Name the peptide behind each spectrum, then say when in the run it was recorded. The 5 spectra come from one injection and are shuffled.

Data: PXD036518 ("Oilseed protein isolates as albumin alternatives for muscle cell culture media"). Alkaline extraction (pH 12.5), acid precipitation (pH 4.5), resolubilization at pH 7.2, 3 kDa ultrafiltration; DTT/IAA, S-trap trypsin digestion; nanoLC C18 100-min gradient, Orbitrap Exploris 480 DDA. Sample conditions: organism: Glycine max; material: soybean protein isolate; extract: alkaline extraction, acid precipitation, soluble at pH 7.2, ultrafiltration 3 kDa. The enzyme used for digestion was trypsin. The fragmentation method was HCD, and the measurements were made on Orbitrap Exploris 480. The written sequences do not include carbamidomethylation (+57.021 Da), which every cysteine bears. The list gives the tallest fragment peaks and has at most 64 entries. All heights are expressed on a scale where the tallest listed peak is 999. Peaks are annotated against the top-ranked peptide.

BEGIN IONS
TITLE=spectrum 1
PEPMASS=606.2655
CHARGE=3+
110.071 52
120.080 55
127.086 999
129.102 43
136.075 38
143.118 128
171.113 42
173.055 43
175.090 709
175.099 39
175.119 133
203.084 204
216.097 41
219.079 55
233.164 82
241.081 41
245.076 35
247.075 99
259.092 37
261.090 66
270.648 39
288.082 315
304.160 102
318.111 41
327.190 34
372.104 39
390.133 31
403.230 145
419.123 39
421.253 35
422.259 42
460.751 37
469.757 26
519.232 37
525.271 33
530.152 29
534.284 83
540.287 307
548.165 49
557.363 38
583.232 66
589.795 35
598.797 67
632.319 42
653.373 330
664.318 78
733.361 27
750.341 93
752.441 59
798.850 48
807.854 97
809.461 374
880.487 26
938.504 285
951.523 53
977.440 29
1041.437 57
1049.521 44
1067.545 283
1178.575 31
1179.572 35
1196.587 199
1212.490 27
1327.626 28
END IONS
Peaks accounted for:
110.071	immonium H
173.055	int. DG
175.090	a2
175.119	y1
203.084	b2
219.079	int. MD-CO
241.081	int. EE-H2O
247.075	int. MD
259.092	int. EE
261.090	int. ME
270.648	y4++
288.082	int. DGD
304.160	y2
318.111	b3
327.190	y5++
390.133	int. MEE
403.230	y3
419.123	int. MDGD
460.751	y8-H2O++
469.757	y8++
525.271	y9-H2O++
540.287	y4
589.795	y10-H2O++
598.797	y10++
653.373	y5
664.318	y11++
750.341	y13++
752.441	y6
798.850	y14-H2O++
807.854	y14++
809.461	y7
938.504	y8
1067.545	y9
1178.575	y10-H2O
1179.572	y10-NH3
1196.587	y10
1327.626	y11
Ranking:
#1 AMDGDMEEEGVLHVER (prob. 0.99)
Retention time: 43.2 min

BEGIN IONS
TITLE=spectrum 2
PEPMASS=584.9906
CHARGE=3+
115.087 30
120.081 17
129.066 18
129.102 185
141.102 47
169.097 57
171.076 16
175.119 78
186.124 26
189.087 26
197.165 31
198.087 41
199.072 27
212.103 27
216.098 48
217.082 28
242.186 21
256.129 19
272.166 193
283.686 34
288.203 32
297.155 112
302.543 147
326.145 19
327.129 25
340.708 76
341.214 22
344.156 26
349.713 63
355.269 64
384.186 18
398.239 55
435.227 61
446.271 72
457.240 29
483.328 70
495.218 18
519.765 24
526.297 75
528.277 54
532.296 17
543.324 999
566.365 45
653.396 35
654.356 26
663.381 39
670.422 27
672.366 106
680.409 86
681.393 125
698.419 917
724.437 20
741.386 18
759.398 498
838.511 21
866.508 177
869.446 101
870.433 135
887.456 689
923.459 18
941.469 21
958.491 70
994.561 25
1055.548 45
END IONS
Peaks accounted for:
129.066	int. GA
141.102	int. PA-CO
169.097	int. PA
175.119	y1
186.124	y3-H2O++
189.087	int. SE-CO
198.087	int. TN-H2O
199.072	int. SE-H2O
212.103	int. NP
216.098	int. TN
217.082	int. SE
242.186	b2
256.129	int. PGT
272.166	y5++
283.686	b6-H2O++
288.203	y2
297.155	int. PAQ
340.708	b7-H2O++
344.156	int. GATN
349.713	b7++
355.269	b3
384.186	int. ATNP
398.239	b8++
435.227	y8-H2O++
446.271	y4
483.328	b5
519.765	y10-NH3++
526.297	y5-NH3
528.277	y10++
532.296	b11-H2O++
543.324	y5
566.365	b6-H2O
654.356	b13++
670.422	a7
672.366	y6
680.409	b7-H2O
681.393	b7-NH3
698.419	b7
741.386	y7-H2O
759.398	y7
838.511	a9
866.508	b9
869.446	y8-H2O
870.433	y8-NH3
887.456	y8
941.469	y9-NH3
958.491	y9
994.561	b10
1055.548	y10
Ranking:
#1 KIIGATNPAQSEPGTIR (prob. 0.99)
Retention time: 35.5 min

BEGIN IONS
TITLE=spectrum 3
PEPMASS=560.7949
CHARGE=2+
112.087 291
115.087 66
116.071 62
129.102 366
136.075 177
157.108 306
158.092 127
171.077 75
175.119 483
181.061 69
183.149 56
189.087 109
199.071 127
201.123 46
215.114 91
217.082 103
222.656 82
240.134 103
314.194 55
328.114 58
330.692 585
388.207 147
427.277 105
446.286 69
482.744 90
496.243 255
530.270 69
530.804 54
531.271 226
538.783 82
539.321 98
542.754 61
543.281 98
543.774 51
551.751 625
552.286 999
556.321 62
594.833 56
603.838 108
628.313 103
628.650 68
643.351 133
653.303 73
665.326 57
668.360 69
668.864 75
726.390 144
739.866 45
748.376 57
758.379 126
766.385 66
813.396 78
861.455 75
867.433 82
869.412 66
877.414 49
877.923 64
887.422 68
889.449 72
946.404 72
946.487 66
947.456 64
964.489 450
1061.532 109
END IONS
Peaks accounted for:
112.087	immonium R-NH3
136.075	immonium Y
157.108	y1-H2O
158.092	y1-NH3
175.119	y1
215.114	y2-NH3
482.744	y9++
552.286	precursor-NH3++
653.303	y6
726.390	b7
748.376	y7-H2O
766.385	y7
861.455	a8
867.433	y8
889.449	b8
946.487	b9
947.456	y9-NH3
964.489	y9
Ranking:
#1 RPTISNGYGR (prob. 0.99)
Retention time: 30.7 min

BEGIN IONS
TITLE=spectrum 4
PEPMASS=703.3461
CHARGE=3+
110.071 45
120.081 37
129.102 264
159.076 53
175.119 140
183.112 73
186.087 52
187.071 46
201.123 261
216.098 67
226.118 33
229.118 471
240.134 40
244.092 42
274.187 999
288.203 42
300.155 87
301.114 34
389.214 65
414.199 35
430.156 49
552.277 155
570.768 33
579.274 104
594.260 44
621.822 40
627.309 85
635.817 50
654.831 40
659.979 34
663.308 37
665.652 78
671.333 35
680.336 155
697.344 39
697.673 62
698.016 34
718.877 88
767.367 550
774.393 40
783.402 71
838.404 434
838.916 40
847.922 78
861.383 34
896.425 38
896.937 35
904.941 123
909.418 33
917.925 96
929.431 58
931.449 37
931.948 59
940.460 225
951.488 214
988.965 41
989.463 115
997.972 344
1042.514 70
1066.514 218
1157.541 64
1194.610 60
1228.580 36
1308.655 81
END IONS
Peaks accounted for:
159.076	int. AS
175.119	y1
186.087	int. AN
187.071	int. DA
201.123	a2
216.098	int. SQ
229.118	b2
244.092	int. NE
274.187	y2
300.155	b3
301.114	int. DAN
389.214	y3
414.199	b4
430.156	int. DANE
552.277	y4
579.274	b10++
627.309	b11-NH3++
635.817	b11++
654.831	y11++
663.308	y5-NH3
665.652	y17+++
671.333	b12++
680.336	y5
697.344	precursor-H2O+++
697.673	precursor-NH3+++
718.877	y12++
767.367	y6
774.393	y13-H2O++
783.402	y13++
838.404	y7
838.916	y14-H2O++
847.922	y14++
904.941	y15++
909.418	b16-NH3++
917.925	b16++
931.449	y16-H2O++
931.948	y16-NH3++
940.460	y16++
951.488	y8
988.965	y17-H2O++
989.463	y17-NH3++
997.972	y17++
1042.514	b9
1066.514	y9
1157.541	b10
1194.610	y10
1308.655	y11
Ranking:
#1 IDANEEKNKDLASQYDVR (prob. 0.99)
Retention time: 35.0 min

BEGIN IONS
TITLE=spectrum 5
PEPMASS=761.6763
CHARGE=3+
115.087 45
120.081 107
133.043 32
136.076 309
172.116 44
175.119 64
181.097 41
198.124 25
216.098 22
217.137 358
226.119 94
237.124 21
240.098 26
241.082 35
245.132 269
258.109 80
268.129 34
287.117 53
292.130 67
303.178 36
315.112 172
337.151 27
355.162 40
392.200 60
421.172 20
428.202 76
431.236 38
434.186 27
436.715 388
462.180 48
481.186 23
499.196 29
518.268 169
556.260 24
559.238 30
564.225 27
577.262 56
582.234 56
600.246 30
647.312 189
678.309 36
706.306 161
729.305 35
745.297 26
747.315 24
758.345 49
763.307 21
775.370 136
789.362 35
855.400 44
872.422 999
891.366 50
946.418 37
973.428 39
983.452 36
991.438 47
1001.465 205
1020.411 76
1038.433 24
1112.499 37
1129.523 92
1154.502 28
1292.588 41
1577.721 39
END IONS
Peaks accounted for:
120.081	immonium F
133.043	immonium C(cam)
136.076	immonium Y
175.119	y1
198.124	int. PQ-CO
216.098	int. SQ
217.137	a2
226.119	int. PQ
240.098	int. QE-H2O
245.132	b2
258.109	int. QE
292.130	int. YQ
303.178	y2
315.112	int. PGC
337.151	int. QEP-H2O
355.162	int. QEP
392.200	b3
421.172	int. YQE
428.202	y7-NH3++
431.236	y3
436.715	y7++
462.180	int. FPGC
499.196	int. PGCPS
518.268	y4
556.260	y9-H2O++
577.262	int. PSTYQ
600.246	int. PGCPST
647.312	y5
678.309	a6
706.306	b6
758.345	y6-NH3
775.370	y6
789.362	y13++
855.400	y7-NH3
872.422	y7
946.418	y16++
973.428	b9-H2O
983.452	y8-H2O
991.438	b9
1001.465	y8
1112.499	y9-NH3
1129.523	y9
1154.502	b10
1292.588	y10
1577.721	y13
Ranking:
#1 MIFPGCPSTYQEPQESQQR (prob. 0.99)
Retention time: 47.8 min